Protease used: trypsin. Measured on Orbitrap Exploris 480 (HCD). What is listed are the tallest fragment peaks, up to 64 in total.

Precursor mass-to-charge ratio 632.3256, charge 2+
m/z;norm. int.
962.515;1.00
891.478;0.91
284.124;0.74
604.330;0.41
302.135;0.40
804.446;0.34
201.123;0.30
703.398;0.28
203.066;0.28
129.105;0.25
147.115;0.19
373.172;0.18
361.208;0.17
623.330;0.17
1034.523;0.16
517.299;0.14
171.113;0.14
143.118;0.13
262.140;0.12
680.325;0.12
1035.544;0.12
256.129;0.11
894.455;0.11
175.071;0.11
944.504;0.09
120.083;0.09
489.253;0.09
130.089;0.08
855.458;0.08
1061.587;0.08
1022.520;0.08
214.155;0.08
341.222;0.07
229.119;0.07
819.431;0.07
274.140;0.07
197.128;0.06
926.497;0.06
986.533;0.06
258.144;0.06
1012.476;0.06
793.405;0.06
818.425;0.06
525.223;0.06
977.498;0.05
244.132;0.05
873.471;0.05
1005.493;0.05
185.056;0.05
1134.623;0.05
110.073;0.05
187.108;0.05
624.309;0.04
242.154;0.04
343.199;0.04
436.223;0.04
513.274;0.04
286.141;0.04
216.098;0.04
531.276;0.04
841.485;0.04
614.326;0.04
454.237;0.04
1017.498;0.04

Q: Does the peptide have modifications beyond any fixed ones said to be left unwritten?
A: Negative.

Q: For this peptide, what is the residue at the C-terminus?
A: K = lysine.

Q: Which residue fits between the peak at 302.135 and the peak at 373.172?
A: Difference 71.037, in line with alanine (A) (residue mass 71.037).

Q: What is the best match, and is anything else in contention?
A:
#1 DSVASTVSGVVDK (99%)

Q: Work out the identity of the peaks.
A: 147.115: y(1) | 262.140: y(2) | 361.208: y(3) | 517.299: y(5) | 604.330: y(6) | 703.398: y(7) | 804.446: y(8) | 891.478: y(9) | 962.515: y(10) | 1061.587: y(11) | 203.066: b(2) | 302.135: b(3) | 373.172: b(4) | 130.089: y(1)-17 | 244.132: y(2)-18 | 343.199: y(3)-18 | 873.471: y(9)-18 | 944.504: y(10)-18 | 185.056: b(2)-18 | 284.124: b(3)-18 | 175.071: a(2) | 274.140: a(3) | 143.118: VA-28 internal | 171.113: VA internal | 187.108: SV internal | 201.123: TV internal | 258.144: SVA internal

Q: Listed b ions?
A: b2, b3 and b4.

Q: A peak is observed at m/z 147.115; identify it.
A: Peak m/z 147.115 -> y(1): the last residue (K), charge 1+.

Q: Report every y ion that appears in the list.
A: y1, y2, y3, y5, y6, y7, y8, y9, y10 and y11.

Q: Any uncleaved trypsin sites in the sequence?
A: There are none.